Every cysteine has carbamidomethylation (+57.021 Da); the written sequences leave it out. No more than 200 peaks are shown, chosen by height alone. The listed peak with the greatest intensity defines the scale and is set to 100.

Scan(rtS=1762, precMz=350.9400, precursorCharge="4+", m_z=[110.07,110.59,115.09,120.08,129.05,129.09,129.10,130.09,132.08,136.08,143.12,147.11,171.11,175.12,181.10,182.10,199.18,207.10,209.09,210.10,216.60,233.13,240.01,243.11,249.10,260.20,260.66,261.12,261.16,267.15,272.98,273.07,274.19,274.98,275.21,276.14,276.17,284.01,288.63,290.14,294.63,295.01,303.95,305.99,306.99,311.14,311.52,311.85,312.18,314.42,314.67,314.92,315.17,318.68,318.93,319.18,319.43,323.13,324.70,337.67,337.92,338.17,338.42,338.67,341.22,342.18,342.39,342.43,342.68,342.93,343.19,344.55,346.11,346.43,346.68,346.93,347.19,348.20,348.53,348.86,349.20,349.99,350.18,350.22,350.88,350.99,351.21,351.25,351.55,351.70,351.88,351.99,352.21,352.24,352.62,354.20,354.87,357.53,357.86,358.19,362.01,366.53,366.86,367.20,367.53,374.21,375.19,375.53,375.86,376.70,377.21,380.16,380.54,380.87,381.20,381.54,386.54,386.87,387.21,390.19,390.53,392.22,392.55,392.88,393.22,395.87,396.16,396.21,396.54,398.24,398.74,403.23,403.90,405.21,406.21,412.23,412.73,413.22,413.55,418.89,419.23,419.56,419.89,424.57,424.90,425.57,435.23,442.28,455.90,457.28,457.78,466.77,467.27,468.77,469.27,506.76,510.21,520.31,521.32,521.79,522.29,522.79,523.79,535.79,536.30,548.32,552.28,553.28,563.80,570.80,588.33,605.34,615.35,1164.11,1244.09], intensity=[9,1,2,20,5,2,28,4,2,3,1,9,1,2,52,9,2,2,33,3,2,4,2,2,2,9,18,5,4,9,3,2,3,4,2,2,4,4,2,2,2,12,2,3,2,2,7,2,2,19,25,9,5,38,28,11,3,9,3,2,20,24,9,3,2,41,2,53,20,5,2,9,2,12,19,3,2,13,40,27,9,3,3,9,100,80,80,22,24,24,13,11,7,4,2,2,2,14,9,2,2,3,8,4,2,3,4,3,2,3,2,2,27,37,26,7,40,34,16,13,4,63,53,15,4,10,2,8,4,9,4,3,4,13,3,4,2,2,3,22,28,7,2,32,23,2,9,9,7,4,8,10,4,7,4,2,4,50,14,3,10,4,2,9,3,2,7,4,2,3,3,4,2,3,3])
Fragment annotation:
* 147.11 = y_1
* 260.20 = y_2
* 520.31 = y_4
* 260.66 = y_4++
* 398.24 = y_6++
* 466.77 = y_7++
* 311.52 = y_7+++
* 354.20 = y_8+++
* 392.22 = y_9+++
* 424.57 = y_10+++
* 318.68 = y_10++++
* 129.10 = y_1-H2O
* 130.09 = y_1-NH3
* 522.29 = y_8-NH3++
* 209.09 = b_2-H2O
* 323.13 = b_3-H2O
* 294.63 = b_5-H2O++
* 346.43 = parent-H2O++++
* 346.68 = parent-NH3++++
* 374.21 = int(PYL)
* 380.16 = int(NQH)
* 110.07 = imm H
* 120.08 = imm F
* 136.08 = imm Y
* 210.10 = b_2-H2O 13C
* 261.16 = y_4++ 13C
* 311.85 = y_7+++ 13C
* 312.18 = y_7+++ 13C2
* 318.93 = y_10++++ 13C
* 319.18 = y_10++++ 13C2
* 319.43 = y_10++++ 13C3
* 346.93 = parent-NH3++++ 13C
* 392.55 = y_9+++ 13C
* 392.88 = y_9+++ 13C2
* 393.22 = y_9+++ 13C3
* 398.74 = y_6++ 13C
* 424.90 = y_10+++ 13C
* 467.27 = y_7++ 13C
* 521.32 = y_4 13C
Matches:
1. EPNQHFKPYLK (prob. 90%)
Modified residues: none
Molecular formula: C66H97N17O17
Theoretical neutral mass: 1399.7248 Da
Cleavages seen: 8 of 10
Source protein: Ectonucleotide pyrophosphatase/phosphodiesterase family member 1 (ENPP1, P22413)
Measured neutral mass: 1399.731 Da
Residues whose order the peaks leave open: F6-K7, P8-Y9

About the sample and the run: Taxonomy: Homo sapiens. The protease used was trypsin. Spectra were acquired by HCD fragmentation.